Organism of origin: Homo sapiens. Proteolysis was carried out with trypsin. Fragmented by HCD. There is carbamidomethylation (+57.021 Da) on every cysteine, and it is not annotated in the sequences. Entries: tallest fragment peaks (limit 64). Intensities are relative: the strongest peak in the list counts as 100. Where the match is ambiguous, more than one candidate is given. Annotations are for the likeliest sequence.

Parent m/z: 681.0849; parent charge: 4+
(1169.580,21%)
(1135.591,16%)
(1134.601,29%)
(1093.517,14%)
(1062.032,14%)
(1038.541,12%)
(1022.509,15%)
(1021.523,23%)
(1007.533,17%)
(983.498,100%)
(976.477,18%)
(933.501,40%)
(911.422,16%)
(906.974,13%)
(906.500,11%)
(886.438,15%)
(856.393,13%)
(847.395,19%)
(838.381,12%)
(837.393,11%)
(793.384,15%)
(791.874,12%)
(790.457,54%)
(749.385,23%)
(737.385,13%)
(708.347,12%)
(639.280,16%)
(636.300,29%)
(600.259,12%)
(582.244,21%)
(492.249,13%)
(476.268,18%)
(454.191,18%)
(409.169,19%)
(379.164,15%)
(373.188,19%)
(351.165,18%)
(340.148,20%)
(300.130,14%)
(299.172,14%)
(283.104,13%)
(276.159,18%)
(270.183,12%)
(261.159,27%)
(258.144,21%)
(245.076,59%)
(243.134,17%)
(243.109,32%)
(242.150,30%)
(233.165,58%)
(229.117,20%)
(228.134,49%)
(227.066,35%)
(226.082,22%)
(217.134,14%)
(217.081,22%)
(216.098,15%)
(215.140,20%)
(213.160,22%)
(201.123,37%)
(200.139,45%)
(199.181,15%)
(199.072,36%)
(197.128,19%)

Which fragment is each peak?
y2 +EK: 276.159
y4 +TV: 476.268
y5 +C: 636.300
y6 +I: 749.385
y7 +H: 886.438
y8 +P: 983.498
y8(2+): 492.249
y9 +W: 1169.580
y12(2+) +FEH: 791.874
y15(2+) +LQQ: 976.477
b2 +ED: 245.076
b5 +LNQ: 600.259
y2-H2O: 258.144
y13-NH3(2+): 847.395
y14-NH3(2+): 911.422
b2-H2O: 227.066
b3-H2O: 340.148
b4-H2O: 454.191
b5-H2O: 582.244
b6-H2O: 639.280
a2: 217.081
QGI internal: 299.172
NQG internal: 300.130
PHICTV internal: 708.347

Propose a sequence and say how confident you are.
- EDLNQGILQQFEHWPHICTVEK, high, 99%

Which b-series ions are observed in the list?
b2 and b5.

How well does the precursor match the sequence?
The calculated value is m/z 681.0827, and the resulting error is +3.2 ppm.

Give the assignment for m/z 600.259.
It is b5 at m/z 600.259: the first 5 residues (EDLNQ), charge 1+.